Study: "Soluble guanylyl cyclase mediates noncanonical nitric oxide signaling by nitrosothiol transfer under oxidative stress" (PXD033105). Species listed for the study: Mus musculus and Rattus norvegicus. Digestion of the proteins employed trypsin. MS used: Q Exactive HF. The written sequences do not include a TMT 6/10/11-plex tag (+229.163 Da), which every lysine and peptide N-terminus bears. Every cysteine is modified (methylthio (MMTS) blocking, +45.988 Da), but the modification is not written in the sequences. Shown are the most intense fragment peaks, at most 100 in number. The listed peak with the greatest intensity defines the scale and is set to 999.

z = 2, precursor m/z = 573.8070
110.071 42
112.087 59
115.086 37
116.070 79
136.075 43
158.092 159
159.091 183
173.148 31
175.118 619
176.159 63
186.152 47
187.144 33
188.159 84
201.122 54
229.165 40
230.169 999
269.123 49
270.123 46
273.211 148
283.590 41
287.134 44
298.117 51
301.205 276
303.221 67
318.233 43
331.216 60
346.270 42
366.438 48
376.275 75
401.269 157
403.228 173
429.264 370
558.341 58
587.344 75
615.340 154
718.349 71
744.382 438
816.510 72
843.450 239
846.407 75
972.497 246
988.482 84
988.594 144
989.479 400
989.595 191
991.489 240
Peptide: AQWEVER
Probability: 99%
Competing matches: none in contention
PTMs: only the fixed ones | Chemical formula: C48[13C]4H80N13[15N]O15 | Mass error: -3.3 ppm | Matched intensity: 66% | Bonds covered: 6 of 6 | Order not fixed by the main ion series: none
Identified fragments:
immonium R-NH3	112.09
y1-NH3	158.09
immonium W	159.09
y1	175.12
cleaved tag	230.17
a1	273.21
y2-NH3	287.13
b1	301.21
a2	401.27
y3	403.23
b2	429.26
a3	587.34
b3	615.34
y5	718.35
b4	744.38
b5	843.45
y6	846.41
b6	972.50